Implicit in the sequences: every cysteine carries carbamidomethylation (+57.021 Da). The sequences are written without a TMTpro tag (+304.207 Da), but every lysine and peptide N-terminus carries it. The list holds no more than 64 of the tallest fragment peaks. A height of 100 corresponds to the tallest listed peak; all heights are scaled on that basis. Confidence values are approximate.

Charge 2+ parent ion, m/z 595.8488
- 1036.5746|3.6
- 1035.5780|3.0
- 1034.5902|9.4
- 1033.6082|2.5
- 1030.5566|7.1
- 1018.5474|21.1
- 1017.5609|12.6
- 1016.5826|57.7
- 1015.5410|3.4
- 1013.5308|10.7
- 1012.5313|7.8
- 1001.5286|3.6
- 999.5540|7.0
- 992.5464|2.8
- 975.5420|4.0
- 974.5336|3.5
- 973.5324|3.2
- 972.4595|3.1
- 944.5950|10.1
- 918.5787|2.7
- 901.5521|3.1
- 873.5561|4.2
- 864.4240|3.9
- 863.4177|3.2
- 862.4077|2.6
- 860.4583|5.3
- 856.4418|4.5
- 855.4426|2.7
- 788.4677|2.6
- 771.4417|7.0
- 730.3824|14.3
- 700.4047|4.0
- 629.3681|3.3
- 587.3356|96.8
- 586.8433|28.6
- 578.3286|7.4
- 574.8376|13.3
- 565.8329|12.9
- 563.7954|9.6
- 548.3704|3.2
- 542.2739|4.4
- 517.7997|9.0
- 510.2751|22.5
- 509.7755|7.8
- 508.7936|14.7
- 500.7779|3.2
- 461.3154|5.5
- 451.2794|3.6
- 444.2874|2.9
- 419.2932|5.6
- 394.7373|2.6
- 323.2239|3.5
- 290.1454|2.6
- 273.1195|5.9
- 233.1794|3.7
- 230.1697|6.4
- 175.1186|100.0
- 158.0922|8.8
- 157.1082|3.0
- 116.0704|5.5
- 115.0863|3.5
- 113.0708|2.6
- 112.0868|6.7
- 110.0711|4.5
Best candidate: RGQAALDR
Reliability: 80%
Annotated peaks: 175.12 (y1), 290.15 (y2), 730.38 (y7), 461.32 (b1), 788.47 (b5), 394.74 (b5²⁺), 901.55 (b6), 451.28 (b6²⁺), 1016.58 (b7), 508.79 (b7²⁺), 157.11 (y1-H2O), 158.09 (y1-NH3), 273.12 (y2-NH3), 629.37 (b3-NH3), 700.40 (b4-NH3), 771.44 (b5-NH3), 999.55 (b7-NH3), 873.56 (a6), 586.84 (p-H2O²⁺), 587.34 (p-NH3²⁺), 112.09 (imm R-NH3)

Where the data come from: The sample analysed here came from Homo sapiens. Protease for the digest: trypsin. For these measurements the instrument was Orbitrap Exploris 480 and fragmentation was done by HCD.